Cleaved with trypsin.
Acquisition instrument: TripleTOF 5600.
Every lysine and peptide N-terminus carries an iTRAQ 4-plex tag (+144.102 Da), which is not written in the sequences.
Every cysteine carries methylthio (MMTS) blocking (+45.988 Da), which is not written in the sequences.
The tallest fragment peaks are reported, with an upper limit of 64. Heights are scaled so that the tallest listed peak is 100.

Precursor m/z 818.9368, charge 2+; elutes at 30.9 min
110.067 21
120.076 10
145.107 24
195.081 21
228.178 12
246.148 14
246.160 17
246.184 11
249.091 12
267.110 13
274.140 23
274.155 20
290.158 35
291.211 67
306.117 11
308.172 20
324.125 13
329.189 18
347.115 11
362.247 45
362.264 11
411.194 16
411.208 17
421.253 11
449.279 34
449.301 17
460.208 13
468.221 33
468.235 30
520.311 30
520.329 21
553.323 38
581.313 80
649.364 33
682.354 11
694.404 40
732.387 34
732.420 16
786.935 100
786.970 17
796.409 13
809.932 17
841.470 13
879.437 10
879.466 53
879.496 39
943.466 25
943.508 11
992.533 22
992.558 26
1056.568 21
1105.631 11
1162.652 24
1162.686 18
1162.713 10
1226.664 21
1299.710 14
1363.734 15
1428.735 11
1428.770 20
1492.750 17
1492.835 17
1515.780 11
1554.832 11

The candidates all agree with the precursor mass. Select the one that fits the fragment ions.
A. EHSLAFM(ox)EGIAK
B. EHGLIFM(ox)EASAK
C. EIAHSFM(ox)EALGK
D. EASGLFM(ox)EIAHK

Chosen: B (EHGLIFM(ox)EASAK). Matched ions (b and y): 7 for A, 17 for B, 4 for C and 4 for D.

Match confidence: high
Matched peaks:
291.211	y1
362.247	y2
449.279	y3
520.329	y4
649.364	y5
796.409	y6
943.466	y7
1056.568	y8
1226.664	y10
1363.734	y11
682.354	y11++
274.155	b1
411.208	b2
468.235	b3
581.313	b4
694.404	b5
841.470	b6
879.466	y7-CH4SO
992.558	y8-CH4SO
1105.631	y9-CH4SO
246.160	a1
553.323	a4
786.935	precursor-CH4SO++
809.932	precursor-H2O++
308.172	int. HGL
421.253	int. HGLI